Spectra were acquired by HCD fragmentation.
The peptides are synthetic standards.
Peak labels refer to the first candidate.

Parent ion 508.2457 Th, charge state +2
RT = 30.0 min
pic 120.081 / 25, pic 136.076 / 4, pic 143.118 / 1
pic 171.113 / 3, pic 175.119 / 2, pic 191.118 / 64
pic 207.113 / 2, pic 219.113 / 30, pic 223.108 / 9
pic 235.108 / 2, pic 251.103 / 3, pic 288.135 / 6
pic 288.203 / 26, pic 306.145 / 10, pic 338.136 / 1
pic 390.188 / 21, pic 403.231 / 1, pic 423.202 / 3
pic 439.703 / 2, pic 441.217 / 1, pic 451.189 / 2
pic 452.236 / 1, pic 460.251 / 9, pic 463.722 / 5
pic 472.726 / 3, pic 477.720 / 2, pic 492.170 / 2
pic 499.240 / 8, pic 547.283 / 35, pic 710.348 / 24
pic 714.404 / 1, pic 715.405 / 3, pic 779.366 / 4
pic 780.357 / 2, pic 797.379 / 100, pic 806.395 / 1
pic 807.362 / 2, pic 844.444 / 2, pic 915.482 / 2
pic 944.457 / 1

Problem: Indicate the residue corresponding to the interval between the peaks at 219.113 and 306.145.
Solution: The two peaks differ by 87.032; this matches serine (S), residue mass 87.032.

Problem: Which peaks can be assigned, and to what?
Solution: 175.119 (y1), 288.203 (y2), 403.231 (y3), 460.251 (y4), 547.283 (y5), 710.348 (y6), 797.379 (y7), 472.726 (y8 2+), 219.113 (b2), 306.145 (b3), 779.366 (y7-H2O), 780.357 (y7-NH3), 390.188 (y7-H2O 2+), 463.722 (y8-H2O 2+), 288.135 (b3-H2O), 191.118 (a2), 499.240 (precursor-H2O 2+), 207.113 (internal FS-CO), 223.108 (internal SY-CO), 235.108 (internal FS), 251.103 (internal SY), 338.136 (internal SYS), 120.081 (F immonium), 136.076 (Y immonium)

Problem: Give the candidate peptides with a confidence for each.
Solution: AFSYSGDLR
Estimated confidence: 0.99